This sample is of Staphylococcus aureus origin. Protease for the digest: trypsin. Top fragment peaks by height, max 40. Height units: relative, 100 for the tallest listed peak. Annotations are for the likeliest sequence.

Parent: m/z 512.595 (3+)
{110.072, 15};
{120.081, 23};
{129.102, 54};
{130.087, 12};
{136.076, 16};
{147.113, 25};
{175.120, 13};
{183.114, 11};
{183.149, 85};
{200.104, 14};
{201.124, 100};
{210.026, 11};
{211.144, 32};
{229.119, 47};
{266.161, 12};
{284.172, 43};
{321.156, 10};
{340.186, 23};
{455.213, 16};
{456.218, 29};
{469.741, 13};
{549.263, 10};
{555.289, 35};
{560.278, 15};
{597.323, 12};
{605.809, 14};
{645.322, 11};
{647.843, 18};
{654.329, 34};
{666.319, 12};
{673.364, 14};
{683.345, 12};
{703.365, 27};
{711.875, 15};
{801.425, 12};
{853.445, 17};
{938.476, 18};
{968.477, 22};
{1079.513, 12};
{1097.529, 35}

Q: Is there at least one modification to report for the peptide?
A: Yes, record deamidation on N6.

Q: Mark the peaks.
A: 110.072 -> immonium H; 129.102 -> y_1-H2O+; 130.087 -> y_1-NH3+; 147.113 -> y_1+; 183.149 -> int. PI-CO; 200.104 -> y_3++; 201.124 -> a_2+; 211.144 -> int. PI; 229.119 -> b_2+; 266.161 -> y_2-H2O+; 284.172 -> y_2+; 340.186 -> int. EPI; 455.213 -> int. PIEN[Deamidated]; 456.218 -> y_4+; 549.263 -> y_10++; 555.289 -> y_5+; 605.809 -> y_11++; 645.322 -> y_12-H2O++; 654.329 -> y_12++; 666.319 -> y_6-NH3+; 683.345 -> y_6+; 853.445 -> b_8+; 968.477 -> y_9+; 1079.513 -> y_10-H2O+; 1097.529 -> y_10+

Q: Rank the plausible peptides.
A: {"VEPIEN[Deamidated]GLQVGDHK": "secure"}

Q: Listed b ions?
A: b2 and b8.